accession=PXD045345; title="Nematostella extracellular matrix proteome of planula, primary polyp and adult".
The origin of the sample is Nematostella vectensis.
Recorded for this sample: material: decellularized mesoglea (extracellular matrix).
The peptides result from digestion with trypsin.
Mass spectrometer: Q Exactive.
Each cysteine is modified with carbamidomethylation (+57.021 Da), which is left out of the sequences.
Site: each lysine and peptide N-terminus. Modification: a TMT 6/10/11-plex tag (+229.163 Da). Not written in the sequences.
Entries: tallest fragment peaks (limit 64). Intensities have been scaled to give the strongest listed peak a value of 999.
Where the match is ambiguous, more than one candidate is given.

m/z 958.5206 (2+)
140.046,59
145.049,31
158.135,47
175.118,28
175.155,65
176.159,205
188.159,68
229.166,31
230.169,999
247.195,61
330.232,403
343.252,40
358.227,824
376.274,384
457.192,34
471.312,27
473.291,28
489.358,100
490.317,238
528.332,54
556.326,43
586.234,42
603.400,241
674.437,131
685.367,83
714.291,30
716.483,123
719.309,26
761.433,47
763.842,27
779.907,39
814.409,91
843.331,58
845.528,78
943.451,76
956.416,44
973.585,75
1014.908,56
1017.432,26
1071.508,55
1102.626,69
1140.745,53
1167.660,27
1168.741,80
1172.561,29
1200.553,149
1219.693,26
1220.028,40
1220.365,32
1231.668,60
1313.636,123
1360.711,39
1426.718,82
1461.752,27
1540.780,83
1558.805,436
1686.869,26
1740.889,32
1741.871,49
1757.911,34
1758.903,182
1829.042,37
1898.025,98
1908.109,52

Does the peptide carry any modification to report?
No.

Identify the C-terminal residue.
Lysine, i.e. K.

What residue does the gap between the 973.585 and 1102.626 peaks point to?
The gap equals 129.041 and corresponds to glutamate (E), which has a residue mass of 129.043.

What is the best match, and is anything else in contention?
  QPTEEEQEILNK, probability 99%

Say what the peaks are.
376.274 y1
490.317 y2
603.400 y3
716.483 y4
845.528 y5
973.585 y6
1102.626 y7
1231.668 y8
1360.711 y9
1461.752 y10
1558.805 y11
779.907 y11(2+)
358.227 b1
556.326 b3
685.367 b4
814.409 b5
943.451 b6
1071.508 b7
1200.553 b8
1313.636 b9
1426.718 b10
473.291 y2-17
330.232 a1
528.332 a3
1172.561 a8
457.192 PTEE internal
586.234 PTEEE internal
714.291 PTEEEQ internal
230.169 cleaved tag